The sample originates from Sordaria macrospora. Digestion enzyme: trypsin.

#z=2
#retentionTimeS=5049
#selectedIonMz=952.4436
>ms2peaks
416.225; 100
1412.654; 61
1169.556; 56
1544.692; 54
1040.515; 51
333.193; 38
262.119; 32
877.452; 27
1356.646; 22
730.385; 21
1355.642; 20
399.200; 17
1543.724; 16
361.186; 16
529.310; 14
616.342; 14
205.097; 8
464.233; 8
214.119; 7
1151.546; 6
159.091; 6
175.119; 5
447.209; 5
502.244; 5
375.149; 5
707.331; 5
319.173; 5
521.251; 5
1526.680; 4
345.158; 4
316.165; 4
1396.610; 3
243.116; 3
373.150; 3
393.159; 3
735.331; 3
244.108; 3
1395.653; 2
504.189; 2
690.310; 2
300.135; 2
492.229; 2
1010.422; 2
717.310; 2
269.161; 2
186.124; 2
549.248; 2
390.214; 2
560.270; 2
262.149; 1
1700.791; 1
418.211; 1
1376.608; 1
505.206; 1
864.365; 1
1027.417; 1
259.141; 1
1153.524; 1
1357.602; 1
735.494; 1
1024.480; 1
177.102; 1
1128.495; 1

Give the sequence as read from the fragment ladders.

Precursor neutral mass is 1902.873 Da (m/z 952.4436, charge state 2+).

y series | from C-terminus | start H2O + H+ (19.018):
y1 175.119: +156.101 = R
y2 262.149: +87.030 = S
y3 319.173: +57.024 = G
y4 416.225: +97.052 = P
y5 529.310: +113.085 = L/I
y6 616.342: +87.032 = S
y7 730.385: +114.043 = N
y8 877.452: +147.067 = F
y9 1040.515: +163.063 = Y
y10 1169.556: +129.041 = E
y11 1355.642: +186.086 = W
y12 1412.654: +57.012 = G
Subtract the last y ion from the whole peptide (MH+): 491.23 = a gap, left open

b series from the N-terminal end, starting value H+ (1.007):
b2 205.097: +204.090 = a gap that may be F + G (this step gives no order)
b3 262.119: +57.022 = G
b4 361.186: +99.067 = V
b5 492.229: +131.043 = M
b6 549.248: +57.019 = G
b7 735.331: +186.083 = W
b8 864.365: +129.034 = E

What the steps support is [204.090]GVMGWEYFNSLPGSR; they leave the rest open. Read L as L or I.

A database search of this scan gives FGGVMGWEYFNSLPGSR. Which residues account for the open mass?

FG weighs 204.090, for the gap of 204.090.
Its calculated mass is 1902.872 Da, and the precursor gives 1902.873.

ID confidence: confident
Peak identities:
175.119 y1
262.149 y2
319.173 y3
416.225 y4
529.310 y5
616.342 y6
730.385 y7
877.452 y8
1040.515 y9
1169.556 y10
1355.642 y11
1412.654 y12
205.097 b2
262.119 b3
361.186 b4
492.229 b5
549.248 b6
735.331 b7
864.365 b8
399.200 y4-NH3
1151.546 y10-H2O
1526.680 y13-NH3
244.108 b3-H2O
717.310 b7-H2O
177.102 a2
333.193 a4
464.233 a5
521.251 a6
707.331 a7
214.119 int. GGV
345.158 int. GGVM
373.150 int. GWE
375.149 int. MGW
504.189 int. MGWE
159.091 Imm-W
1356.646 y11 iso1